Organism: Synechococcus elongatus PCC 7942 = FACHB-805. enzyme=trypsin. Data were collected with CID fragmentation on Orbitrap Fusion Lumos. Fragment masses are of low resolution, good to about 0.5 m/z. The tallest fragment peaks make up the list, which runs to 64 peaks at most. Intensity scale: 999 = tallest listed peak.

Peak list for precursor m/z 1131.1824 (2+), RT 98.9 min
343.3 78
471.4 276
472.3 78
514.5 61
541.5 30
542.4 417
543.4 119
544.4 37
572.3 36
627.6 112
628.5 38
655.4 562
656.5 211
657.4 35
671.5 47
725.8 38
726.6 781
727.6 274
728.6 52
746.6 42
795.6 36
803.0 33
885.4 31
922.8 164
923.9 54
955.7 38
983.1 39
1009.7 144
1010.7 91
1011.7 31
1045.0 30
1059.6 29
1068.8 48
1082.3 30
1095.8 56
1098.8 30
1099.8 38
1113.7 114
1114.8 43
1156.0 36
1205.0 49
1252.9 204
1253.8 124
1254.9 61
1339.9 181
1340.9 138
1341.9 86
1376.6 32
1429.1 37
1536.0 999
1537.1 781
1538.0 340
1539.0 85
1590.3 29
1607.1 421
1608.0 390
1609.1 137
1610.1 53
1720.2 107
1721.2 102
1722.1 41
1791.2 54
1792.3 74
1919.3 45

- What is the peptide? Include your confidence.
  [TMT6plex]-LQAIAPVSPSINAVVAAVVGR (99%)

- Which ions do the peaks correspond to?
  343.3 b1, 471.4 b2, 472.3 b2 M+1, 514.5 a3, 542.4 b3, 543.4 b3 M+1, 572.3 y6, 627.6 a4, 655.4 b4, 656.5 b4 M+1, 671.5 y7, 726.6 b5, 727.6 b5 M+1, 922.8 b7, 923.9 b7 M+1, 955.7 y10, 1009.7 b8, 1010.7 b8 M+1, 1068.8 y11, 1252.9 y13, 1253.8 y13 M+1, 1339.9 y14, 1340.9 y14 M+1, 1536.0 y16, 1537.1 y16 M+1, 1607.1 y17, 1608.0 y17 M+1, 1720.2 y18, 1721.2 y18 M+1, 1791.2 y19, 1792.3 y19 M+1, 1919.3 y20

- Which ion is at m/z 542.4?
  The ion observed at m/z 542.4 is b3. It represents the first 3 residues (LQA), charge 1+.

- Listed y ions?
  y6, y7, y10, y11, y13, y14, y16, y17, y18, y19 and y20.

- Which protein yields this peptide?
  Curli production assembly/transport component CsgG (Synpcc7942_1695, Q31MJ4), residues 236 to 256 (shared; other genes: 1).

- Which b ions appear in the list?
  b1, b2, b3, b4, b5, b7 and b8.